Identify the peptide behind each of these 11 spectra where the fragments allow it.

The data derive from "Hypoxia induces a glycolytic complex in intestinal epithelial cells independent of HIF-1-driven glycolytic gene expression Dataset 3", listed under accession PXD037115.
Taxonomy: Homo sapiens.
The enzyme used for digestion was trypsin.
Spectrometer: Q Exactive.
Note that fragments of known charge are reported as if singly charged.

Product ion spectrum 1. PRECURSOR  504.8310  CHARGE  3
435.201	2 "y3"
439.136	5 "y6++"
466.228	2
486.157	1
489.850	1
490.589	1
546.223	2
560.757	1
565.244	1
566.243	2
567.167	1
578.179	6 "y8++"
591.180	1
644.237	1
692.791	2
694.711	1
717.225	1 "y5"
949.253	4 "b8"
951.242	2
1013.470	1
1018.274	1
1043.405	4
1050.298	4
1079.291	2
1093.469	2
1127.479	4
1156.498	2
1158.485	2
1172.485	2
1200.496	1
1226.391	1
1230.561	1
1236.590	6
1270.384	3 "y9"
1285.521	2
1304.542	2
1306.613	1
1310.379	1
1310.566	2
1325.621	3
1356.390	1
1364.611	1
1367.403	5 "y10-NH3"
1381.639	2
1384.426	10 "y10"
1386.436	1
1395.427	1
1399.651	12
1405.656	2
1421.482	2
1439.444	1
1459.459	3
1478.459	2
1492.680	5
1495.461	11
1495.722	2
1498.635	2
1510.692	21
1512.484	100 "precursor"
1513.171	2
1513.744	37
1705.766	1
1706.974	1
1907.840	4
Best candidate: GANDFMC[+57.0215]DEMER with a calcium ion in place of two protons (+37.947 Da); the site is not settled [about even]

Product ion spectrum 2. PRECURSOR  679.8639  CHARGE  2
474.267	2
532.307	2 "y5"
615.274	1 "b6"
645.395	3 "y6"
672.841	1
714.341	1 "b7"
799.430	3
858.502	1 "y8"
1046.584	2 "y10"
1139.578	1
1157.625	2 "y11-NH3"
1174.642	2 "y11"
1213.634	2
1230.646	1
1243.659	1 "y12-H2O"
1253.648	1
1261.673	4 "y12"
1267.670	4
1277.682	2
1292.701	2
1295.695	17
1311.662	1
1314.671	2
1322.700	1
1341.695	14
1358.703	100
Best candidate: PSQSTNVLGEAKK [highly likely]

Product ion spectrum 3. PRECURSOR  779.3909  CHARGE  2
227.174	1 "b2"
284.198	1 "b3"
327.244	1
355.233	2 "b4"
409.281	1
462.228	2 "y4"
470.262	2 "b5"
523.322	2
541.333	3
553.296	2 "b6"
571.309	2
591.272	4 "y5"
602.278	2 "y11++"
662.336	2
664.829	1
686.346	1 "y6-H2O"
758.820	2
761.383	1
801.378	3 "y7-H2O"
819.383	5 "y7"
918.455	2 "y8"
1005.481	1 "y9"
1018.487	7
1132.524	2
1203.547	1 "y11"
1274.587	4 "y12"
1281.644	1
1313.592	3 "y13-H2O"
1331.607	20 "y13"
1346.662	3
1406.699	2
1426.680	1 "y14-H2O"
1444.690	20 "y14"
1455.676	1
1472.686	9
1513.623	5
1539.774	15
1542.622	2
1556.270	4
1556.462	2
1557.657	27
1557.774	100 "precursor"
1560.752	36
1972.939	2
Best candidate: ILGADT[-18.0106]SVDLEETGR [more likely than not] or ILGADTS[-18.0106]VDLEETGR [less likely]
Same sequence; the site is what is uncertain.

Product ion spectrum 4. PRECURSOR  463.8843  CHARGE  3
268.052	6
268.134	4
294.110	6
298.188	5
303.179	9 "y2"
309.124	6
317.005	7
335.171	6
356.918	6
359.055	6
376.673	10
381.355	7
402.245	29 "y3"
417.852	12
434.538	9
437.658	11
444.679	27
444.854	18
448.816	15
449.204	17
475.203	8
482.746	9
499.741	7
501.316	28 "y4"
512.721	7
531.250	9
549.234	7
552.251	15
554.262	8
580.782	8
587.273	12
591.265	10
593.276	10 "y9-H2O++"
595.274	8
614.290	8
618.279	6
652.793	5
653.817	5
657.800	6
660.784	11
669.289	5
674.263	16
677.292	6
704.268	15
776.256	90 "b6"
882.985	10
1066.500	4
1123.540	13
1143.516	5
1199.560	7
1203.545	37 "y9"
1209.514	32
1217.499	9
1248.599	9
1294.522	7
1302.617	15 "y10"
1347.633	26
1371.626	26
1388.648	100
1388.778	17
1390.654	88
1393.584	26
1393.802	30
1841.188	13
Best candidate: SVYSWDIVVQR plus a calcium ion in place of two protons (+37.947 Da), site not determined [highly likely]

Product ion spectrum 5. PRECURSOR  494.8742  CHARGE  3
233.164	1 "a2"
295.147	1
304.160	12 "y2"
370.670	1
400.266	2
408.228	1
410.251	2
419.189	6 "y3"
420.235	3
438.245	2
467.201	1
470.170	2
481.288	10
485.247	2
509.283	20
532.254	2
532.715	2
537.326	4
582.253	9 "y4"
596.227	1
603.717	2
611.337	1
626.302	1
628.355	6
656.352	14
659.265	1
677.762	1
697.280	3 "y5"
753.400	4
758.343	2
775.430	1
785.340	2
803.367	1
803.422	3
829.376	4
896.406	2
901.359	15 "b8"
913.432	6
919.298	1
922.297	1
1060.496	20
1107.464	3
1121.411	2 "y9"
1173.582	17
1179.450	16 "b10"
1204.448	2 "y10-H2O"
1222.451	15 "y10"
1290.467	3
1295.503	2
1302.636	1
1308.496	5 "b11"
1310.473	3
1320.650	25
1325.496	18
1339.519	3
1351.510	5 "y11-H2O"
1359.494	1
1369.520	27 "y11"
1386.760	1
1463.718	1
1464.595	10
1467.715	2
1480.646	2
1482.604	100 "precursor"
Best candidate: IFTSIGEDYDER plus a calcium ion in place of two protons (+37.947 Da), site not determined [highly likely]

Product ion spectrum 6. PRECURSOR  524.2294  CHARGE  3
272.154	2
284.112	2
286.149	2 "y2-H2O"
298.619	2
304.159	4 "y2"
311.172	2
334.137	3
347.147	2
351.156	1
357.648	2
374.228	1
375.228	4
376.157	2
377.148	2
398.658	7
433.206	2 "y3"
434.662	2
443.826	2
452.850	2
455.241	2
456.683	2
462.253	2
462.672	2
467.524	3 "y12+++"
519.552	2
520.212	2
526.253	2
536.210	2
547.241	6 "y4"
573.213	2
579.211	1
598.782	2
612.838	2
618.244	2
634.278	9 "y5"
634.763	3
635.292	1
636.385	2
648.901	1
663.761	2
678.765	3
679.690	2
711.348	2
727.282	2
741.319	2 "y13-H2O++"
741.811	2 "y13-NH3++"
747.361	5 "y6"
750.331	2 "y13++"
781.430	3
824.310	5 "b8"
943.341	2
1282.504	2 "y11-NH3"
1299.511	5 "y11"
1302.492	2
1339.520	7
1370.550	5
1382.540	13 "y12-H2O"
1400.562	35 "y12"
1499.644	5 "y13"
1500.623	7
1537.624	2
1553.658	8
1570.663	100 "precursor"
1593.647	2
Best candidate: AVTEQGAELSNEER and a potassium ion in place of a proton (+37.956 Da), position not fixed by the fragments [highly likely]

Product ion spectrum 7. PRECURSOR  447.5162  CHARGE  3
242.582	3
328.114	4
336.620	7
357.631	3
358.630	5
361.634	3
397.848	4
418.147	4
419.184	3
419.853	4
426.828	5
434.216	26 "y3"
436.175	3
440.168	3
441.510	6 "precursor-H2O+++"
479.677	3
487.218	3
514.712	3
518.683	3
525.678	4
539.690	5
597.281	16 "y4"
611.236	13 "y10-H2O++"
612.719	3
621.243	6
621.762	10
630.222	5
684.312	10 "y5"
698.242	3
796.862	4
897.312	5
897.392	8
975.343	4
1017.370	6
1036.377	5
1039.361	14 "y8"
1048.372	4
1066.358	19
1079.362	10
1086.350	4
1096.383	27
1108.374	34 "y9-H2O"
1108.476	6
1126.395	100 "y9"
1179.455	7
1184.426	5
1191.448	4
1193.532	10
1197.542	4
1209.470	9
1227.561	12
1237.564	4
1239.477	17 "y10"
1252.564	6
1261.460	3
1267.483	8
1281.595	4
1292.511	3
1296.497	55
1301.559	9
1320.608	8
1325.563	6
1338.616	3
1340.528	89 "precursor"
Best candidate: TLSGMESYC[+57.0215]VR and a calcium ion in place of two protons (+37.947 Da), position not fixed by the fragments [highly likely]

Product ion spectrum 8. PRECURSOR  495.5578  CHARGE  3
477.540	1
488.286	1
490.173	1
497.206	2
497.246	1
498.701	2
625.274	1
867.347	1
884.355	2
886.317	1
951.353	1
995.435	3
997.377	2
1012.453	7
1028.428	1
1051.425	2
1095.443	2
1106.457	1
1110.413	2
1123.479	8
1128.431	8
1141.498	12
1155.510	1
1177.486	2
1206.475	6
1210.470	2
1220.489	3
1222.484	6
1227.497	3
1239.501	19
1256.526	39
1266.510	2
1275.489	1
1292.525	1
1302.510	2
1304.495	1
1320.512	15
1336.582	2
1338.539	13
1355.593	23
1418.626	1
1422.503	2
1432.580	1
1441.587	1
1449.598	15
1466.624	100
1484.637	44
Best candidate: no peptide assigned

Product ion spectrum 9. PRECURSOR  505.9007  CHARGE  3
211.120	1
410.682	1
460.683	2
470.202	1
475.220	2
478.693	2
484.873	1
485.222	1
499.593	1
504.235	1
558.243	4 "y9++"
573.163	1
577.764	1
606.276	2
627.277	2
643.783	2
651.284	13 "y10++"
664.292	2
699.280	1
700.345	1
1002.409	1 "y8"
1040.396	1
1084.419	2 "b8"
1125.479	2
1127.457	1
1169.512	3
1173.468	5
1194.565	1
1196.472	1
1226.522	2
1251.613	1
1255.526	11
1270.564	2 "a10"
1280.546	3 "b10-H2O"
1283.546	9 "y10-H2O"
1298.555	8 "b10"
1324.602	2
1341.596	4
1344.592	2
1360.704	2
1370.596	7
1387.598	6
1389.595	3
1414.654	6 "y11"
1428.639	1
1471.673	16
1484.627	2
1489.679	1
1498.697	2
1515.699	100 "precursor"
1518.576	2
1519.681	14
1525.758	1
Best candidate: TLWIWEC[+57.0215]GITAK, carrying a calcium ion in place of two protons (+37.947 Da) at an undetermined site [highly likely]

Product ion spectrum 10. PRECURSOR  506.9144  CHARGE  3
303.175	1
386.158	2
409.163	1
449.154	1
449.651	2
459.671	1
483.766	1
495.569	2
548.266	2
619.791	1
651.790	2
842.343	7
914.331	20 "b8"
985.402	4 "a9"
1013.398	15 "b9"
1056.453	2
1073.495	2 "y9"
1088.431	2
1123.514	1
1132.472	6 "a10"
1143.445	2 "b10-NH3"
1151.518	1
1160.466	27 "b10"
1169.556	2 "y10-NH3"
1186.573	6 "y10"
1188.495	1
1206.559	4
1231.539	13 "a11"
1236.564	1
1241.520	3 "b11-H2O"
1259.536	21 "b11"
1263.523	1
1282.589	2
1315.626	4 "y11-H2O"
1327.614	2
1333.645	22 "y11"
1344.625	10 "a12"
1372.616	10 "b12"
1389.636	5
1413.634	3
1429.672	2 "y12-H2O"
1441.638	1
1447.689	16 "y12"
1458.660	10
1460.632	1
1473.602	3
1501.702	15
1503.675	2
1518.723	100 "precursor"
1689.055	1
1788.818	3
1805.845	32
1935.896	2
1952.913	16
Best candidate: ANFLNSNDVFVLK with a calcium ion in place of two protons (+37.947 Da) (unlocalised) [highly likely]

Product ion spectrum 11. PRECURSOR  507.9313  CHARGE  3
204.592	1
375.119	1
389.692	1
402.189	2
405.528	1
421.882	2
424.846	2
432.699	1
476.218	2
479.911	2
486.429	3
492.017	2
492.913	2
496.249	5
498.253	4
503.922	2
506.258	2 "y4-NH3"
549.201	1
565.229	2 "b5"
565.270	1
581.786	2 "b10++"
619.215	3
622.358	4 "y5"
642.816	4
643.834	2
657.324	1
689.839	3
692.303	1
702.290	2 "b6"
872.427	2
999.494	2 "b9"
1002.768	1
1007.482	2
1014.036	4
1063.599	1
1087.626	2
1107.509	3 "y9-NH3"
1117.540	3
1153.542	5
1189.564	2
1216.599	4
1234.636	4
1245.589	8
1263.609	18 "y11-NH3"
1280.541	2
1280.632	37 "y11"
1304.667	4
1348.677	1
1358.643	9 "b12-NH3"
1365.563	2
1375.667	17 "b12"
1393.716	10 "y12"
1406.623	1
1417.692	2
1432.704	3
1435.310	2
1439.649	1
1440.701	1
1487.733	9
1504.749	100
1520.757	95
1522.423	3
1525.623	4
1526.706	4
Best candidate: QIGVEHVVVYVNK, carrying a calcium ion in place of two protons (+37.947 Da) at an undetermined site [highly likely]